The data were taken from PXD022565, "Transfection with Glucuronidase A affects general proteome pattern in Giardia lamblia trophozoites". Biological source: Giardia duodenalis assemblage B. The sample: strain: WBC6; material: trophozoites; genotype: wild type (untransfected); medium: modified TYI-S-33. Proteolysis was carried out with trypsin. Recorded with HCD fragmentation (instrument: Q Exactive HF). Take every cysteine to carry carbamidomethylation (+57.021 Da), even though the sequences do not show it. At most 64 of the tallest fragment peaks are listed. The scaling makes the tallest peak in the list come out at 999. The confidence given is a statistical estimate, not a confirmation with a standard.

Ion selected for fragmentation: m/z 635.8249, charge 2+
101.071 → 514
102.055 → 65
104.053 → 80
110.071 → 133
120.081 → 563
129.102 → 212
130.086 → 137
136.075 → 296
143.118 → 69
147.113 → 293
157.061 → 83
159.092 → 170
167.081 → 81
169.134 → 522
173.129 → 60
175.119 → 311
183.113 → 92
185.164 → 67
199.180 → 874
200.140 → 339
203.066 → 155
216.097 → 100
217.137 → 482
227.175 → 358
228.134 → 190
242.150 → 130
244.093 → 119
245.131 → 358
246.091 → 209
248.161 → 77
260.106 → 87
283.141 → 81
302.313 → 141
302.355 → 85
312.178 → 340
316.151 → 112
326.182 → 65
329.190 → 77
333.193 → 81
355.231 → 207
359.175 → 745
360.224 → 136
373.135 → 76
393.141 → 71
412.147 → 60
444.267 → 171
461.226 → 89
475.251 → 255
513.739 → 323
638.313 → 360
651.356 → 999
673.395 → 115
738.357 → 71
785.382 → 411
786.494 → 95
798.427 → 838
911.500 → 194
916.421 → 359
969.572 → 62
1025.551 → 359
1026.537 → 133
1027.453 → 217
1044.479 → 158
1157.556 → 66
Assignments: 101.071 Imm-Q, 104.053 Imm-M, 120.081 Imm-F, 129.102 y1-18, 130.086 y1-17, 136.075 Imm-Y, 147.113 y1, 199.180 a2, 227.175 b2, 355.231 b3, 360.224 y3, 393.141 internal YDN, 475.251 y4, 513.739 y8-18(2+), 638.313 y5, 785.382 y6, 916.421 y7, 1027.453 y8-17, 1044.479 y8, 1157.556 y9
ID: LLQMFYDNVK, probability 0.90
Formula: C59H91N13O16S
Calculated monoisotopic mass: 1269.6427 Da
Error: -5.9 ppm
Backbone bonds with an ion: 8 of 9
Taxon: Giardia duodenalis
Residues the ladder does not order: N8-V9
Probable co-eluting peptide: LMNIFPLEHR (2+), giving 175.119 y1, 245.131 b2, 312.178 y2, 359.175 b3, 651.356 y5, 798.427 y6, 1025.551 y8